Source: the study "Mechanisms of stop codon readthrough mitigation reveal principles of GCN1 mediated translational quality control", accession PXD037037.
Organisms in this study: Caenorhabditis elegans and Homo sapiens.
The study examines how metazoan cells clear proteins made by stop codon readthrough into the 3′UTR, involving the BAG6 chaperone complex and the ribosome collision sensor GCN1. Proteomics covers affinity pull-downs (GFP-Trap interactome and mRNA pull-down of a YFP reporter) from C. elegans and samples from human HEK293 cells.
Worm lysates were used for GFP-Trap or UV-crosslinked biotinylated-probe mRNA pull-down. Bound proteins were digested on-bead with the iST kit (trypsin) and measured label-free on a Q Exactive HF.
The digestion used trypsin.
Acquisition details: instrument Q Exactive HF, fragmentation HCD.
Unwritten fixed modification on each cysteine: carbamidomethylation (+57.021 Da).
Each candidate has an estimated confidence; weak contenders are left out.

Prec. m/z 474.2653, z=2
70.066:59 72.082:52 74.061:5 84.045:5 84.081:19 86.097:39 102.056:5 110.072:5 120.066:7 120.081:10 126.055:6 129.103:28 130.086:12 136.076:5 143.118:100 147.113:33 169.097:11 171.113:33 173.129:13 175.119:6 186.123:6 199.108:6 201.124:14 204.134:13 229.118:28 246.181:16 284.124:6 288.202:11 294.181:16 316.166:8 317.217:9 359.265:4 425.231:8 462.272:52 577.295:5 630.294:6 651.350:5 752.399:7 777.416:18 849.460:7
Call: AVSLDPAFK
Match confidence: 99%
Runners-up: none in contention
Modifications: none; Monoisotopic mass: 946.5124 Da; Matched intensity: 79%; Backbone bonds with an ion: 5 of 8; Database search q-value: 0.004; Source protein: Asparagine synthetase [glutamine-hydrolyzing] (asns-2, Q21463); Protein positions: 406-414; Neutral mass: 946.516 Da; Residues the ladder does not order: A1-V2, S3-L4, P6-A7
Peak annotations: [(143.12, "a2"), (70.07, "P immonium"), (72.08, "V immonium"), (462.27, "y4"), (86.10, "L/I immonium"), (171.11, "b2"), (147.11, "y1"), (129.10, "y1-H2O"), (229.12, "int LD"), (84.08, "K-NH3 immonium"), (777.42, "y7"), (294.18, "y2"), (201.12, "int SL"), (173.13, "int SL-CO"), (130.09, "y1-NH3"), (169.10, "int PA"), (120.08, "F immonium"), (316.17, "int PAF"), (284.12, "int DPA"), (577.30, "y5")]